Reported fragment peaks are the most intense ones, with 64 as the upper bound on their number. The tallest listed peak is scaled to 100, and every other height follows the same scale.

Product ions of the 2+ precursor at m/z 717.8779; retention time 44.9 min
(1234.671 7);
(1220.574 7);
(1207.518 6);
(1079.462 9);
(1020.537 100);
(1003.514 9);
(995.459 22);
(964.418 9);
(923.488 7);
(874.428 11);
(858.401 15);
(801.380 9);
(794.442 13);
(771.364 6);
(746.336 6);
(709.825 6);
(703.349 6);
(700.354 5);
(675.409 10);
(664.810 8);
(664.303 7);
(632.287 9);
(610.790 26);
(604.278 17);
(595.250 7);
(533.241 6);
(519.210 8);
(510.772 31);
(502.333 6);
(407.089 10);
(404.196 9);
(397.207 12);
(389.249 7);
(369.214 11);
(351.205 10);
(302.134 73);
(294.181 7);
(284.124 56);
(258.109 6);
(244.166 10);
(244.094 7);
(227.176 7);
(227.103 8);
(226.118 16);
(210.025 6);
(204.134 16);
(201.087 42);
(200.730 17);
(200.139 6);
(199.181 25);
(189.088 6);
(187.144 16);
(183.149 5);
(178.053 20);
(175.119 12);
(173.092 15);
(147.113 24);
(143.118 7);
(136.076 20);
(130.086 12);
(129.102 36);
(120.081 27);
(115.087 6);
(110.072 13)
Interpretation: AETLPEYELNKK (0.99)
Modified residues: none | Molecular formula: C64H103N15O22 | Mass error: +0.7 ppm | Explained intensity: 51% | Bonds covered: 8 of 11 | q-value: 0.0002 | Stretches of unproven order: A1-E2, Y7-E8, N10-K11
Peaks accounted for:
1020.54  y8
302.13  b3
284.12  b3-18
201.09  b2
129.10  y1-18
510.77  y8^2+
147.11  y1
136.08  imm Y
173.09  a2
794.44  y6
397.21  b4-18
130.09  y1-17
1003.51  y8-17
519.21  PEYE internal
227.10  PE internal
923.49  y7
389.25  y3
1234.67  y10
746.34  PEYELN internal
502.33  y4
Probably co-isolated: LIQDTC(cam)VAEC(cam)PK/2 at m/z 717.34, with b2 227.18, y2 244.17, y3 404.20, y4 533.24, y5 604.28, y6 703.35, y8 964.42

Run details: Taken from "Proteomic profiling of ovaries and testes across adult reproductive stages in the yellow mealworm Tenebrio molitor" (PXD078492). The sample was obtained from Tenebrio molitor. Digest: trypsin. Fragmentation: HCD; instrument: Q Exactive HF.